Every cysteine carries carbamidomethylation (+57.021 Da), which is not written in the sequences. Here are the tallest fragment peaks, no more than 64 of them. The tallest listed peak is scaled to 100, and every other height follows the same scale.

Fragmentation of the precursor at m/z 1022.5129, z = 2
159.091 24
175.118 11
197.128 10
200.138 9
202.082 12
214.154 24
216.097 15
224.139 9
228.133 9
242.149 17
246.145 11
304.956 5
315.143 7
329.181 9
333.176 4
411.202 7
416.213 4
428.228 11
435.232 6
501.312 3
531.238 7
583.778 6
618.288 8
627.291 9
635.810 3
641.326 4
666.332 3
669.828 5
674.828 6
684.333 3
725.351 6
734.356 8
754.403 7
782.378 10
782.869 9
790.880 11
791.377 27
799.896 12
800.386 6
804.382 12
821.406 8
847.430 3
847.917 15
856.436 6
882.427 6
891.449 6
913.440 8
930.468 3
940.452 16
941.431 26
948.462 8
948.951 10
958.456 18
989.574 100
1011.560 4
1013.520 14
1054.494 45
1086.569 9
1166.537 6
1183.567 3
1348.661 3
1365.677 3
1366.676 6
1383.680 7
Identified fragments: 159.091 = Imm-W, 202.082 = internal SN, 214.154 = a2, 216.097 = internal QS, 224.139 = b2-H2O, 228.133 = y2-H2O, 242.149 = b2, 246.145 = y2, 315.143 = internal WQ, 329.181 = internal QSI, 333.176 = y3, 411.202 = b3-NH3, 416.213 = internal SITN, 428.228 = b3, 531.238 = internal QQHH, 583.778 = b9-NH3(2+), 627.291 = b10-NH3(2+), 635.810 = b10(2+), 641.326 = internal PQSITN, 666.332 = b5-H2O, 684.333 = b5, 734.356 = b12-NH3(2+), 790.880 = b13-H2O(2+), 791.377 = b13-NH3(2+), 799.896 = b13(2+), 800.386 = y14-NH3(2+), 804.382 = b6-NH3, 821.406 = b6, 847.430 = b14-H2O(2+), 847.917 = b14-NH3(2+), 856.436 = b14(2+), 891.449 = b15-NH3(2+), 930.468 = a7, 940.452 = b7-H2O, 941.431 = b7-NH3, 948.462 = b16-NH3(2+), 958.456 = b7, 1013.520 = precursor-H2O(2+), 1086.569 = y10, 1166.537 = b9-NH3, 1183.567 = b9, 1365.677 = b11-H2O, 1366.676 = b11-NH3, 1383.680 = b11
Plausible peptides:
  QLWQQHHPQSITNLSNL | 0.99
Elemental formula: C90H138N28O27; Mass error: -8.5 ppm; Intensity explained: 61%; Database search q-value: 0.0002; Protein: Protein strawberry notch homolog 1 (Sbno1, Q689Z5); Protein positions: 1374-1390; Protein's organism: Mus musculus; Residues whose order the peaks leave open: Q1-L2, P8-Q9, T12-N13, N16-L17

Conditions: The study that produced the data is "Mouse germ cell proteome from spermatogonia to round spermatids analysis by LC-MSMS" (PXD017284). The biological material was derived from Mus musculus. Recorded for this sample: material: male germ cells; fraction: fraction 4. Proteins were digested with trypsin. Setup: Q Exactive HF, HCD.